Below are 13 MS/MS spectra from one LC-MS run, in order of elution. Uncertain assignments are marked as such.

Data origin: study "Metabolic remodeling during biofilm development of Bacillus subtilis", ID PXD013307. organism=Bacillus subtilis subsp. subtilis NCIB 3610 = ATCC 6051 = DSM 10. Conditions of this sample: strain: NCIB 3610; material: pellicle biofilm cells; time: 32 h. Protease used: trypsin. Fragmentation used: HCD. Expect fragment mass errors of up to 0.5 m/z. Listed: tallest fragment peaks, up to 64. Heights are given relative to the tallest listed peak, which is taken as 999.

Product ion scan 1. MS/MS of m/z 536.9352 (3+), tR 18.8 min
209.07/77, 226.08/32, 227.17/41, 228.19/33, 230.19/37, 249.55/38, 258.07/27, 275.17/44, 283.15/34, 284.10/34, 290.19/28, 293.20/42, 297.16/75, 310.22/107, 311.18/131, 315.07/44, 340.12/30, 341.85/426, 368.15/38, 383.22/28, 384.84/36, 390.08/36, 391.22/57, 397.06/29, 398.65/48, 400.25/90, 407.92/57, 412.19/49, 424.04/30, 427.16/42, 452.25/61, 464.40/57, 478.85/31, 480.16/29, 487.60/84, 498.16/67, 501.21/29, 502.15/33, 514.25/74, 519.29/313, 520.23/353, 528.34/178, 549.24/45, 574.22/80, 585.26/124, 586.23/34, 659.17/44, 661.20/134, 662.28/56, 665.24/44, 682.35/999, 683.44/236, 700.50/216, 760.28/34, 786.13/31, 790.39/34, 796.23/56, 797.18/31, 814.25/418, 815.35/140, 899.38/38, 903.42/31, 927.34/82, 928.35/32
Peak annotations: [(400.25, "y3 +PKR"), (514.25, "y4 +N"), (585.26, "y5 +A"), (682.35, "y6 +P"), (209.07, "b2 +HA"), (340.12, "b3 +M"), (397.06, "b4 +G"), (498.16, "b5 +T"), (814.25, "b8 +SDN"), (927.34, "b9 +I"), (383.22, "y3-NH3"), (480.16, "b5-H2O"), (796.23, "b8-H2O"), (341.85, "y6++ or b7-H2O++"), (586.23, "y5 isotope"), (683.44, "y6 isotope"), (797.18, "b8-H2O isotope"), (815.35, "b8 isotope"), (928.35, "b9 isotope")]
What it could be:
1. HAMGTSDNIPANPKR | 99%

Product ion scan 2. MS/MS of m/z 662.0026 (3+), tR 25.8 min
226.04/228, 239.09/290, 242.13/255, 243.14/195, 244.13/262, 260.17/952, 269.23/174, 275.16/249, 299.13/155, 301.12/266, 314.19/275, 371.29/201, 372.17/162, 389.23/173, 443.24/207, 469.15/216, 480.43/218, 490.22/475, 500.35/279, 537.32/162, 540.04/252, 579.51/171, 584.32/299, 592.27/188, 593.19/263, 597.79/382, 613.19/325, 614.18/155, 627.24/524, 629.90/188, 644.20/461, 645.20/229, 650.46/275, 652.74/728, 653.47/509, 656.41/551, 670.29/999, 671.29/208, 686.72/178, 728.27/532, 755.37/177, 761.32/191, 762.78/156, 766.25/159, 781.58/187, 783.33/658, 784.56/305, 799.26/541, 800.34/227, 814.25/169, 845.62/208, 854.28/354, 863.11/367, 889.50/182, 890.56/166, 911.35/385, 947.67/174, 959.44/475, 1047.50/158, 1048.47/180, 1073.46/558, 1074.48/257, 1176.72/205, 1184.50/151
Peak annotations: [(260.17, "y2 +IK"), (389.23, "y3 +E"), (490.22, "y4 +T"), (627.24, "y5 +H"), (728.27, "y6 +T"), (799.26, "y7 +A"), (959.44, "y8 +C[Carbamidomethyl]"), (1073.46, "y9 +N"), (537.32, "y9++"), (443.24, "b4"), (613.19, "b6 +GL"), (670.29, "b7 +G"), (783.33, "b8 +L"), (911.35, "b9 +Q"), (593.19, "b11++ +NC[Carbamidomethyl]"), (863.11, "b16++"), (242.13, "y2-H2O"), (1184.50, "y10-NH3"), (584.32, "b11-H2O++"), (755.37, "a8"), (314.19, "b3 or y5++"), (614.18, "b6 isotope"), (671.29, "b7 isotope"), (800.34, "y7 isotope"), (1074.48, "y9 isotope")]
What it could be:
1. KANEGLGLQNC[Carbamidomethyl]ATHTEIK | 99%

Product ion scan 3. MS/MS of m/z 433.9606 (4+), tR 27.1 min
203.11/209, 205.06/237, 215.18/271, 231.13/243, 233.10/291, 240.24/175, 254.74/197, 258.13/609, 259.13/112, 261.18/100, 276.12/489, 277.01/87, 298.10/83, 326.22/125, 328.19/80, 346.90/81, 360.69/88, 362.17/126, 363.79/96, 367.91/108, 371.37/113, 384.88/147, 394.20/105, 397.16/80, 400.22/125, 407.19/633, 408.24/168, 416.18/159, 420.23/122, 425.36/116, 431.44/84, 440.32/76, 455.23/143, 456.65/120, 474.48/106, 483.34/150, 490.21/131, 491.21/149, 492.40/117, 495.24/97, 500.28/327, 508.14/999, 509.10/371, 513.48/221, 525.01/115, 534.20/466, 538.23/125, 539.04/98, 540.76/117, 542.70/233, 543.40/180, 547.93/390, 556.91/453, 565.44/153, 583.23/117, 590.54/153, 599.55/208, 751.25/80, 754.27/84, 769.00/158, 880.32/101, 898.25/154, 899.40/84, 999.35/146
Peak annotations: [(276.12, "y2 +EK"), (407.19, "y3 +M"), (508.14, "y4 +T"), (254.74, "y4++"), (538.23, "y9++"), (215.18, "b2 +LT"), (513.48, "b8++"), (556.91, "b9++ +S"), (258.13, "y2-H2O"), (490.21, "y4-H2O"), (491.21, "y4-NH3"), (326.22, "b3-H2O"), (547.93, "b9-H2O++"), (408.24, "y3 isotope"), (509.10, "y4 isotope")]
What it could be:
1. LTEWKHDDSITMEK | 99%

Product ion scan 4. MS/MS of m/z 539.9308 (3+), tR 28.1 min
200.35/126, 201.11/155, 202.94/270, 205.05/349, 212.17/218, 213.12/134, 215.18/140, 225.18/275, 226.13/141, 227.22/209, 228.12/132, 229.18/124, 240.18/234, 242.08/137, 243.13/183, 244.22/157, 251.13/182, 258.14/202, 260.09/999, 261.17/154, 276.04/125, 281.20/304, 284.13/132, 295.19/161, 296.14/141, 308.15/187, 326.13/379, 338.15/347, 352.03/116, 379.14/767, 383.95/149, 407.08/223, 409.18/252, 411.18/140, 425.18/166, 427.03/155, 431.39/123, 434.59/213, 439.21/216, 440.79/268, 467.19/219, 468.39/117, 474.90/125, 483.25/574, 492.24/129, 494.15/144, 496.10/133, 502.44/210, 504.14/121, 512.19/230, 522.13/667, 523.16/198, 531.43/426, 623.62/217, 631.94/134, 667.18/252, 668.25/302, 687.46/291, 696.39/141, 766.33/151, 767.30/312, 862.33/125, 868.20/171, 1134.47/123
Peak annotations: [(260.09, "y2 +LK"), (431.39, "y7++"), (1134.47, "y10 +SDA"), (631.94, "y11++ +Q"), (696.39, "y12++ +E"), (502.44, "y13+++ +L"), (227.22, "b2 +IL"), (338.15, "b3-H2O"), (668.25, "b6-H2O"), (379.14, "b7++ or y10+++"), (467.19, "y8++ or b4-NH3")]
What it could be:
1. ILEQSDAHDAYDLK | 90%

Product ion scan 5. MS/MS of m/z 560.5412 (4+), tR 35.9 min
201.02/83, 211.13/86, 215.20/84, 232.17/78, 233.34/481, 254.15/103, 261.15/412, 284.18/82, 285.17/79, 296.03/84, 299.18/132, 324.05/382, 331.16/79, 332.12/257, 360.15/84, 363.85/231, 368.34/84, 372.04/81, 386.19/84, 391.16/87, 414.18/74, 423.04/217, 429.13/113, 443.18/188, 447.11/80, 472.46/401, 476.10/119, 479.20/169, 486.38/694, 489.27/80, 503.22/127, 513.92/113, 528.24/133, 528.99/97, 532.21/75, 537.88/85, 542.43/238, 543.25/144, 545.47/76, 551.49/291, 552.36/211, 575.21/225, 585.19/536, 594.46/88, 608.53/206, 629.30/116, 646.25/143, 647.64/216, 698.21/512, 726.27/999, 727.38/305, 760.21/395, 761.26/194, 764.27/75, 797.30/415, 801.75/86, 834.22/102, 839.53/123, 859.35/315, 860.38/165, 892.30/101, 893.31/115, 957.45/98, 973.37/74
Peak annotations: [(386.19, "y3 +PNR"), (443.18, "y4 +G"), (542.43, "y5 +V"), (629.30, "y6 +S"), (726.27, "y7 +P"), (363.85, "y7++"), (839.53, "y8 +I"), (801.75, "y16++"), (299.18, "b3 +ANL"), (957.45, "b10-NH3"), (727.38, "y7 isotope")]
What it could be:
1. ANLPIEGHAATGHMIPSVGPNR | 90%

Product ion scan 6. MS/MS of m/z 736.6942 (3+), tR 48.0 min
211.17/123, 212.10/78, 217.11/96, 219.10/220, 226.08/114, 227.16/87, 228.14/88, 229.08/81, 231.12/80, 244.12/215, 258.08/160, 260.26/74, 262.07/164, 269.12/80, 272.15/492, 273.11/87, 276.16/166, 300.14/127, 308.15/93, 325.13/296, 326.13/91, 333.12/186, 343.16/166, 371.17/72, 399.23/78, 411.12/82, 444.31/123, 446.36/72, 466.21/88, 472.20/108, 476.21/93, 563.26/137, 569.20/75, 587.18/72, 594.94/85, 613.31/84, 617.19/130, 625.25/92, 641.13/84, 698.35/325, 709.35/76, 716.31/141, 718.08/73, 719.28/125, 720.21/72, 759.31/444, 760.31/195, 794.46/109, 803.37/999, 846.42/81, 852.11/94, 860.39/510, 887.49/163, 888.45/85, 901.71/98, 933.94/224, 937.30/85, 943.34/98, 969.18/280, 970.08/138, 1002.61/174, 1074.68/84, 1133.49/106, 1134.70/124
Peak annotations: [(276.16, "y2 +EK"), (476.21, "y4 +SI"), (563.26, "y5 +S"), (759.31, "y7 +PV"), (887.49, "y8 +K"), (444.31, "y8++"), (1002.61, "y9 +D"), (1133.49, "y10 +M"), (641.13, "y11++ +F"), (803.37, "y14++ +PLN"), (860.39, "y15++ +N"), (933.94, "y16++ +M[Oxidation]"), (969.18, "y17++ +A"), (272.15, "b3 +DGV"), (343.16, "b4 +A"), (325.13, "b4-H2O"), (472.20, "b5-H2O"), (587.18, "b6-NH3"), (594.94, "b11-H2O++"), (716.31, "b13-H2O++"), (244.12, "a3"), (698.35, "y12++ or y19+++"), (760.31, "y7 isotope"), (888.45, "y8 isotope")]
What it could be:
1. DGVAM[Oxidation]NPLNFMDKPVSSIEK | 99%

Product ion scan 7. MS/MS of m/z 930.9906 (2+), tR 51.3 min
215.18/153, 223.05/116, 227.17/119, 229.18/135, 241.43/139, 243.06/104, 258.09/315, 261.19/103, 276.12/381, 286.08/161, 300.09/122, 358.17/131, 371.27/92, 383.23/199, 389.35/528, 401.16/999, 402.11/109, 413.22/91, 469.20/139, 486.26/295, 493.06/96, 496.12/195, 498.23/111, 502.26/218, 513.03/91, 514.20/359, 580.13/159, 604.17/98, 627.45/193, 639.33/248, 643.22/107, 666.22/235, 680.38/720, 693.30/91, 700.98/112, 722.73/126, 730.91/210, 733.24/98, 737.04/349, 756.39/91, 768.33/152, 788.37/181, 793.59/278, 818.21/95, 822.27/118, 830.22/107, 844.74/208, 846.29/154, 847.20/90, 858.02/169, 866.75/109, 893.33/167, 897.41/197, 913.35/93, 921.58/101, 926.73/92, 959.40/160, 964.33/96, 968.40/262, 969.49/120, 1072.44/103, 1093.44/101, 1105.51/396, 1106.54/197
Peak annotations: [(276.12, "y2 +EK"), (389.35, "y3 +I"), (502.26, "y4 +L"), (639.33, "y5 +H"), (768.33, "y6 +E"), (897.41, "y7 +E"), (968.40, "y8 +A"), (1105.51, "y9 +H"), (730.91, "y12++ +IIE"), (788.37, "y13++ +D"), (286.08, "b3 +TAL"), (401.16, "b4 +D"), (514.20, "b5 +I"), (627.45, "b6 +I"), (756.39, "b7 +E"), (893.33, "b8 +H"), (1093.44, "b10 +AE"), (680.38, "b12++ +EH"), (737.04, "b13++ +L"), (383.23, "b4-H2O"), (258.09, "a3"), (486.26, "a5"), (402.11, "b4 isotope"), (969.49, "y8 isotope"), (1106.54, "y9 isotope")]
What it could be:
1. TALDIIEHAEEHLIEK | 99%

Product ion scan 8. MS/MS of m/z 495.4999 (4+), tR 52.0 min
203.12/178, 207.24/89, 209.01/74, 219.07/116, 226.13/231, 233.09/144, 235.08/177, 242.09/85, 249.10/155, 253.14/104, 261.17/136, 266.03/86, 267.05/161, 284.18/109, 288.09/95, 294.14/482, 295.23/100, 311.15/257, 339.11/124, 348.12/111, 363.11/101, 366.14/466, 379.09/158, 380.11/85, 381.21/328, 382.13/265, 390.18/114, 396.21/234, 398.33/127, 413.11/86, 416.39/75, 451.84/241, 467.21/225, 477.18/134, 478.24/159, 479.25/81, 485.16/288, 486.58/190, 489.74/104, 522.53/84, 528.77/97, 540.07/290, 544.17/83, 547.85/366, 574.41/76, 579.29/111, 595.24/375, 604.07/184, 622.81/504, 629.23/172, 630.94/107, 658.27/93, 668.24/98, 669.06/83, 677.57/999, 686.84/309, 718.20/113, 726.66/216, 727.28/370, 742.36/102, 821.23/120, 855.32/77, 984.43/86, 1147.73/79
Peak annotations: [(284.18, "y2 +HK"), (381.21, "y3 +P"), (544.17, "y4 +Y"), (540.07, "y8++"), (604.07, "y9++ +Q"), (677.57, "y10++ +F"), (727.28, "y11++ +V"), (485.16, "y11+++"), (528.77, "y12+++ +M"), (821.23, "y13++ +G"), (547.85, "y13+++"), (226.13, "b2 +[Gln->pyro-Glu]-QN"), (339.11, "b3 +I"), (396.21, "b4 +G"), (209.01, "b2-NH3"), (379.09, "b4-NH3"), (311.15, "a3")]
What it could be:
1. [Gln->pyro-Glu]-QNIGMVFQHFHLYPHK | 99%

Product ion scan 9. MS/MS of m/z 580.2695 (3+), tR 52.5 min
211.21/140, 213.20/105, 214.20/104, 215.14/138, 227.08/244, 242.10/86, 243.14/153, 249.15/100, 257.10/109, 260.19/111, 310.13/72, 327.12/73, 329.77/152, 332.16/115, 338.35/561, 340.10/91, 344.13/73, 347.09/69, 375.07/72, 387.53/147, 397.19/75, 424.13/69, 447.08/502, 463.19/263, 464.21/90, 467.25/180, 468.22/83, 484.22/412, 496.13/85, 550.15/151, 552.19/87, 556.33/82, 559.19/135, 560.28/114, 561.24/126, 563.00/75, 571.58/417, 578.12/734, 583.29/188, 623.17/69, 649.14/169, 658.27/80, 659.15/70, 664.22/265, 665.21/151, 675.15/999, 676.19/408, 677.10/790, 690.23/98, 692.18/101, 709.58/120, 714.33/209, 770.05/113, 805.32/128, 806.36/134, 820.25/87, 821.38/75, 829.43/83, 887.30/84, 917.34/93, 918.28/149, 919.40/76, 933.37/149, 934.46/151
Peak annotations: [(463.19, "y4"), (578.12, "y5 +D"), (675.15, "y6 +P"), (338.35, "y6++"), (806.36, "y7 +M"), (552.19, "b4"), (623.17, "b5 +A"), (933.37, "b7 +FY"), (467.25, "b7++"), (249.15, "a2"), (464.21, "y4 isotope"), (676.19, "y6 isotope")]
What it could be:
1. YIQFAFYMPDNSSR | 99%

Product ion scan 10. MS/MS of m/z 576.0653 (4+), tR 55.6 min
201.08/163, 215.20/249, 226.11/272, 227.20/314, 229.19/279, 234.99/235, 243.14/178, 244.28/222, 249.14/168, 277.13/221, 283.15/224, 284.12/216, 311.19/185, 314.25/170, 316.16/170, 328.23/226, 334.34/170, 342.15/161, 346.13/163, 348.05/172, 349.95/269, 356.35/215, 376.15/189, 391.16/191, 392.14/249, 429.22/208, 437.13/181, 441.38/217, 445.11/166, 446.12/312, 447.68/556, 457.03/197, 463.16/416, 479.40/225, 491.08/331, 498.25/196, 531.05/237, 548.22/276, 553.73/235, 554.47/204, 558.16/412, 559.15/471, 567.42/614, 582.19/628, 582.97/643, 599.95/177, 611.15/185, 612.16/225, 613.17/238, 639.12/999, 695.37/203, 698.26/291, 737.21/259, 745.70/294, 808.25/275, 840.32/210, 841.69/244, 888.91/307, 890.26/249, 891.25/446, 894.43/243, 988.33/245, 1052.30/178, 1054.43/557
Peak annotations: [(437.13, "y3 +FDR"), (737.21, "y5 +HY"), (808.25, "y6 +A"), (582.19, "y11++"), (639.12, "y12++ +I"), (695.37, "y13++ +I"), (745.70, "y14++ +T"), (559.15, "y16+++ +AI"), (498.25, "b5"), (698.26, "b7 +EA"), (894.43, "b9-H2O"), (314.25, "b6++ or b3")]
What it could be:
1. KQGALEAITIIGGAGLAHYFDR | 99%

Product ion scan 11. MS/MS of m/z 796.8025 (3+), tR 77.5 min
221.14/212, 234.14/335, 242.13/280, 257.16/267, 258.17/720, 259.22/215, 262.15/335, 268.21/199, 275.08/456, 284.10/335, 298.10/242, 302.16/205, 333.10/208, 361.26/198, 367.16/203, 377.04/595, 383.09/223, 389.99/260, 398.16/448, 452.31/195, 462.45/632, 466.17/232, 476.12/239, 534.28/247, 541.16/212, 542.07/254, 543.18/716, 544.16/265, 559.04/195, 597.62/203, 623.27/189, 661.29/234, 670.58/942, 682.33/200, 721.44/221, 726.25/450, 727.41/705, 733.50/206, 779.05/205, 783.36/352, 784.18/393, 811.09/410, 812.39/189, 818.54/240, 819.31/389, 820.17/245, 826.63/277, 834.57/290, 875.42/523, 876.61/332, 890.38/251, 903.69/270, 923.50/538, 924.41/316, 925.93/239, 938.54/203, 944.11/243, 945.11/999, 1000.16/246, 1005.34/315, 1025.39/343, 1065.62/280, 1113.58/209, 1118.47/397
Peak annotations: [(333.10, "y2 +WK"), (543.18, "y4 +PI"), (727.41, "y6 +AI"), (826.63, "y7 +V"), (923.50, "y8 +P"), (462.45, "y8++"), (367.16, "b4"), (466.17, "b5 +V"), (721.44, "b8 +VGV"), (733.50, "b14++"), (834.57, "b9 or y14++"), (544.16, "y4 isotope"), (924.41, "y8 isotope")]
What it could be:
1. VPLGVVGVISPWNFPVAIPIWK | 90%

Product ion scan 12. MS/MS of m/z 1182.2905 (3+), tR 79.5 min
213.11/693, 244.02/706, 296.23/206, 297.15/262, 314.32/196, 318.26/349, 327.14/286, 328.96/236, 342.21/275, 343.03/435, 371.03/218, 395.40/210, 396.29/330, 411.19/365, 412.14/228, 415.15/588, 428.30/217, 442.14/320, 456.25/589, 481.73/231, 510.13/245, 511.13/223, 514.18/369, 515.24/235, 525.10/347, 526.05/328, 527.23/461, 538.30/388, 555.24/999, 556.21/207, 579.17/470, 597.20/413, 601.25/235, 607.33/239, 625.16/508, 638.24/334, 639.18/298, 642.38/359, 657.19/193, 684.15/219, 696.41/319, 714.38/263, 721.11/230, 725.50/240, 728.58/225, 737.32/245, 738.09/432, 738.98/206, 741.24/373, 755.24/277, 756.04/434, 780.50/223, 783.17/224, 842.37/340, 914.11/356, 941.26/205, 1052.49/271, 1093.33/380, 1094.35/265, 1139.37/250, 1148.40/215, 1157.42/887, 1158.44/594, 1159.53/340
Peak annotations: [(244.02, "y2 +PK"), (741.24, "y7"), (1157.42, "y11"), (213.11, "b2 +LV"), (342.21, "b3 +E"), (456.25, "b4 +N"), (555.24, "b5 +V"), (642.38, "b6 +S"), (755.24, "b7 +L"), (737.32, "b7-H2O"), (428.30, "y4-H2O or a4"), (1139.37, "y22++ or y11-H2O"), (556.21, "b5 isotope"), (1158.44, "y11 isotope")]
What it could be:
1. LVENVSLPVFAVSLGAVESILSYPATM[Oxidation]SHAAMPK | 80%
2. LVENVSLPVFAVSLGAVESILSYPATMSHAAM[Oxidation]PK | 5%
These differ only in where the modification sits.

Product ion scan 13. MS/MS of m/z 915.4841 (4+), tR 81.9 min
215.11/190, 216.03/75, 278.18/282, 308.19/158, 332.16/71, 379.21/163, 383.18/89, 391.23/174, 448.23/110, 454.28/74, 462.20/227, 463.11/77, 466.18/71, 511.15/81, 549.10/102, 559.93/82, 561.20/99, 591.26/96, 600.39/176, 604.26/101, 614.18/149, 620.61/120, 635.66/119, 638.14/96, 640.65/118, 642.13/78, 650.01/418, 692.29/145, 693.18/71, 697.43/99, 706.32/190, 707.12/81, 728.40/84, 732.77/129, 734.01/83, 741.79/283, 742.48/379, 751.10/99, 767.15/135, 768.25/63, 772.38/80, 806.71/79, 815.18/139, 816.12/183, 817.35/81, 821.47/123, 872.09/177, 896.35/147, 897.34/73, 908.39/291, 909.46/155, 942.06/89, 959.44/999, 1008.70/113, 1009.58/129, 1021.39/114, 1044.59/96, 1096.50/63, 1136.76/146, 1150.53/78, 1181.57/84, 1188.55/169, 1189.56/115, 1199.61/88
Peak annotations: [(278.18, "y2 +MK"), (391.23, "y3 +I"), (462.20, "y4 +A"), (561.20, "y5 +V"), (692.29, "y6 +M"), (821.47, "y7 +E"), (908.39, "y8 +S"), (1021.39, "y9 +L"), (1150.53, "y10 +E"), (959.44, "y18++"), (1199.61, "b11"), (600.39, "b11++"), (650.01, "b12++ +V"), (706.32, "b13++ +I"), (741.79, "b14++ +A"), (872.09, "b16++ +FL"), (896.35, "b8-H2O"), (1009.58, "b9-H2O"), (215.11, "a2"), (463.11, "y4 isotope"), (693.18, "y6 isotope"), (909.46, "y8 isotope")]
What it could be:
1. ELGM[Oxidation]LTRPLGDVIAFLPPLASTAEELSEMVAIMK | 99%